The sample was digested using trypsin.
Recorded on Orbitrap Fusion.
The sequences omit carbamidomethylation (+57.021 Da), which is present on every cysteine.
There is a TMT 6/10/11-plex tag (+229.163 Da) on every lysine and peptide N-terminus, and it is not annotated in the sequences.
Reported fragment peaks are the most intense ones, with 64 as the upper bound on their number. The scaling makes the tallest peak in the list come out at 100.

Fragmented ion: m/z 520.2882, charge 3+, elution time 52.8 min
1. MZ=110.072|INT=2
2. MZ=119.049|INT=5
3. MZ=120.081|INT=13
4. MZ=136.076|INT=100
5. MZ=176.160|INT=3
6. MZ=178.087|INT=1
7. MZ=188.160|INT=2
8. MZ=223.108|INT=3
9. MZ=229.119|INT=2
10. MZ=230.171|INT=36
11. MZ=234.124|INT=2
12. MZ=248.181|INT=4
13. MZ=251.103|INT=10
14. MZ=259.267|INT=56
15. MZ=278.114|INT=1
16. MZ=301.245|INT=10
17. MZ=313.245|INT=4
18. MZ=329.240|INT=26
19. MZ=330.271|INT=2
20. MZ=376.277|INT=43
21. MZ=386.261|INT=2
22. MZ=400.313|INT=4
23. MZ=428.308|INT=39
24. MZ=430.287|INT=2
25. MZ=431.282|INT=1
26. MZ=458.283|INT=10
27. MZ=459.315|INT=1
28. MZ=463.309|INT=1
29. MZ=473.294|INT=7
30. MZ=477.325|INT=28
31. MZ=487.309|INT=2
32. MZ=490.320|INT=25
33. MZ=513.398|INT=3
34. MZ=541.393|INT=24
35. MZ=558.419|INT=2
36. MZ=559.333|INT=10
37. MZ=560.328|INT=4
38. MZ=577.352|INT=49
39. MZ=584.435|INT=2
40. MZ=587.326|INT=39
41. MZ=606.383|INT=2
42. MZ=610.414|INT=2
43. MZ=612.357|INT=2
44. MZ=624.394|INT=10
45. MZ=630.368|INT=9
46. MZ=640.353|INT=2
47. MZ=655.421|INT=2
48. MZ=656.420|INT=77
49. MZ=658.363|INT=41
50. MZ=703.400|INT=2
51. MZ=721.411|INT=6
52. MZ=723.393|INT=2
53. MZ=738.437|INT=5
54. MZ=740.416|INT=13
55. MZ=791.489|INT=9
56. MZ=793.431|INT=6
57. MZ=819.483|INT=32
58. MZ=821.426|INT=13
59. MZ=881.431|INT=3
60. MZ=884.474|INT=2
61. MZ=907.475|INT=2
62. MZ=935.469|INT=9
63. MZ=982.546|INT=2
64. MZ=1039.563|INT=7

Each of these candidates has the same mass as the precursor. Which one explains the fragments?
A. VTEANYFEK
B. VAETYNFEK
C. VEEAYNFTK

Choice C, VEEAYNFTK.

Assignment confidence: 99%
Ion assignments: 120.081 immonium F, 136.076 immonium Y, 230.171 tag ion, 278.114 internal-YN, 301.245 a1, 329.240 b1, 376.277 y1, 430.287 a2, 458.283 b2, 459.315 y2-H2O, 477.325 y2, 559.333 a3, 587.326 b3, 606.383 y3-H2O, 624.394 y3, 630.368 a4, 640.353 b4-H2O, 658.363 b4, 721.411 y4-NH3, 738.437 y4, 793.431 a5, 821.426 b5, 884.474 y5-NH3, 907.475 a6, 935.469 b6